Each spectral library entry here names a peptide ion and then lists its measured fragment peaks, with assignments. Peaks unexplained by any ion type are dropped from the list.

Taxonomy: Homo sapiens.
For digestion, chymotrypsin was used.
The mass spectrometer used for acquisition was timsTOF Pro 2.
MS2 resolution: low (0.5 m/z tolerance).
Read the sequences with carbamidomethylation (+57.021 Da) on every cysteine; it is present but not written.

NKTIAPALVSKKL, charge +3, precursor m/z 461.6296
  243.18 (I=12) b2
  260.23 (I=12) y2
  313.22 (I=10) b6^2+
  326.21 (I=15) b3-H2O
  344.22 (I=10) b3 or y6^2+
  388.32 (I=16) y3
  396.29 (I=8) b8-H2O^2+
  428.32 (I=45) y8^2+
  439.29 (I=24) b4-H2O
  457.30 (I=28) b4
  463.83 (I=26) y9^2+
  475.35 (I=89) y4
  476.35 (I=20) y4 isotope
  510.33 (I=33) b5-H2O
  528.34 (I=86) b5
  529.34 (I=39) b5 isotope
  556.40 (I=25) y5-H2O
  570.89 (I=8) y11^2+
  574.41 (I=97) y5
  575.42 (I=26) y5 isotope
  635.42 (I=12) y12^2+
  678.42 (I=13) b7-H2O
  687.49 (I=67) y6
  688.49 (I=13) y6 isotope
  696.42 (I=100) b7
  697.42 (I=36) b7 isotope
  758.53 (I=55) y7
  759.53 (I=16) y7 isotope
  809.50 (I=16) b8
  855.57 (I=58) y8
  856.57 (I=17) y8 isotope
  926.60 (I=27) y9
  927.60 (I=10) y9 isotope
Probability: 0.99

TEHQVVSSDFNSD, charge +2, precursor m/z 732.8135
  464.29 (I=7) y4-H2O
  482.21 (I=9) y4
  496.26 (I=8) b4
  595.31 (I=53) b5
  596.31 (I=23) b5 isotope
  666.31 (I=50) b12^2+
  684.27 (I=13) y6
  694.37 (I=100) b6
  695.37 (I=10) b6 isotope
  753.29 (I=7) y7-H2O
  754.26 (I=36) y7-NH3
  771.29 (I=25) y7
  781.40 (I=20) b7
  850.38 (I=13) b8-H2O
  868.42 (I=8) b8
  966.47 (I=10) b9-NH3
  983.44 (I=42) b9
  1130.50 (I=24) b10
Probability: 0.99

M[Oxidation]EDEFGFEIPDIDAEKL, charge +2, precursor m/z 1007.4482
  277.12 (I=6) b2
  392.14 (I=12) b3
  393.16 (I=3) b3 isotope
  460.31 (I=4) y4
  521.18 (I=27) b4
  522.18 (I=3) b4 isotope
  575.32 (I=17) y5
  576.32 (I=6) y5 isotope
  640.25 (I=9) a5
  668.24 (I=18) b5
  669.24 (I=7) b5 isotope
  688.40 (I=5) y6
  725.25 (I=10) b6
  803.42 (I=12) y7
  804.42 (I=3) y7 isotope
  854.30 (I=3) b7-H2O
  872.32 (I=11) b7
  873.32 (I=7) b7 isotope
  900.47 (I=100) y8
  901.47 (I=34) y8 isotope
  983.34 (I=3) b8-H2O
  998.45 (I=7) precursor-H2O^2+
  1001.35 (I=9) b8
  1002.35 (I=3) b8 isotope
  1013.55 (I=10) y9
  1014.55 (I=4) y9 isotope
  1096.40 (I=3) b9-H2O
  1114.43 (I=29) b9
  1115.43 (I=17) b9 isotope
  1142.57 (I=6) y10
  1439.55 (I=3) b12
  1493.73 (I=3) y13
Probability: 0.99